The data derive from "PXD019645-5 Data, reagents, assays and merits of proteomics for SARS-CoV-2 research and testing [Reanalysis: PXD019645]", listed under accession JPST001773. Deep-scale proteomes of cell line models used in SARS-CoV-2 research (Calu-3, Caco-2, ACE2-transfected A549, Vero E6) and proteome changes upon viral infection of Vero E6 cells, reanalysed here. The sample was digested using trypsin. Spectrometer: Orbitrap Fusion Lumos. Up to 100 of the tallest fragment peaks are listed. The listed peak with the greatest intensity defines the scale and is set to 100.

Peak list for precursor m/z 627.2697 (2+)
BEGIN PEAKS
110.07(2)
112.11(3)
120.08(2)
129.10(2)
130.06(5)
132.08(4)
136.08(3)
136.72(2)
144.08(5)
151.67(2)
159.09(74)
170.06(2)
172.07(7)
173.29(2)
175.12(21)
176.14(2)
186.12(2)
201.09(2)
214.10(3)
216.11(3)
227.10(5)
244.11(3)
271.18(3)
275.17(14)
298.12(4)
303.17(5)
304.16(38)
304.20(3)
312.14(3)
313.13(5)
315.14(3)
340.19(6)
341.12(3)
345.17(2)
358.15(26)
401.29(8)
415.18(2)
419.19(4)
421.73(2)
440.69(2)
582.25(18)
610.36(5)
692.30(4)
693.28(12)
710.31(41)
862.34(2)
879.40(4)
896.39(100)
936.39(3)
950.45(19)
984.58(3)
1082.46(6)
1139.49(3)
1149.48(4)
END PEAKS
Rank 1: NGWWQYDER
Assignment confidence: confident
Other possibilities: none
Mods: none | Formula: C57H72N16O17 | Monoisotopic mass: 1252.5261 Da | Intensity explained: 73% | Bond coverage: 8 of 8 | Neutral mass: 1252.525 Da | Order taken from the database: none
Assignments: 136.08 Imm-Y, 144.08 a2, 159.09 Imm-W, 172.07 b2, 175.12 y1, 216.11 internal GW-CO, 244.11 internal GW, 304.16 y2, 315.14 internal WQ, 341.12 b3-NH3, 358.15 b3, 419.19 y3, 582.25 y4, 692.30 y5-H2O, 693.28 y5-NH3, 710.31 y5, 896.39 y6, 1082.46 y7, 1139.49 y8